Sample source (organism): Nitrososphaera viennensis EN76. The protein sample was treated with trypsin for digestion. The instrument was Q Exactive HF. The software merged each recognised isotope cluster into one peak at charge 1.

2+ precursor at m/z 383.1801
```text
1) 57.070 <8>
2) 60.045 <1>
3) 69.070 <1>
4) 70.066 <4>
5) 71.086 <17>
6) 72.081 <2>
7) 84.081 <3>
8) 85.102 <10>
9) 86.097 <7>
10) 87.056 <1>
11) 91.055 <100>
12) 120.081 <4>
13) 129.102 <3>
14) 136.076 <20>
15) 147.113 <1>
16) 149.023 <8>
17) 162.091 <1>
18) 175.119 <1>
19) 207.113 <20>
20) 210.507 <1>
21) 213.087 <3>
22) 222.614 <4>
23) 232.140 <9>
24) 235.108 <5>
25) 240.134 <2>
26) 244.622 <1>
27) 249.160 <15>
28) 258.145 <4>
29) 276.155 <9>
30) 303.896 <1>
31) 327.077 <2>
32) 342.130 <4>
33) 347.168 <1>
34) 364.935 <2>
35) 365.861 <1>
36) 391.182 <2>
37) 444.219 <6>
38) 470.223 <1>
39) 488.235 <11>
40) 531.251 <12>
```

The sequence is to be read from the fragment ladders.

Precursor (2+) at m/z 383.1801: neutral mass 764.346 Da.

From a start of water plus a proton (19.018), the y ions read from the C-terminal end:
y1 175.119: +156.101 = R
y2 232.140: +57.021 = G
y3 347.168: +115.028 = D
y4 444.219: +97.051 = P
y5 531.251: +87.032 = S
Last y ion to MH+: 234.10 = perhaps A + Y, or F + S, or H + P (order unknown)

Partial sequence: <234.10>SPDGR.

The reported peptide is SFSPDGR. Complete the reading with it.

Gap 234.10 -> SF (234.100)
The peptide's calculated mass is 764.345 Da.

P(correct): 99%
Assignments: 60.045 a1; 70.066 imm P; 120.081 imm F; 175.119 y1; 207.113 a2; 222.614 y4^2; 232.140 y2; 235.108 b2; 347.168 y3; 444.219 y4; 531.251 y5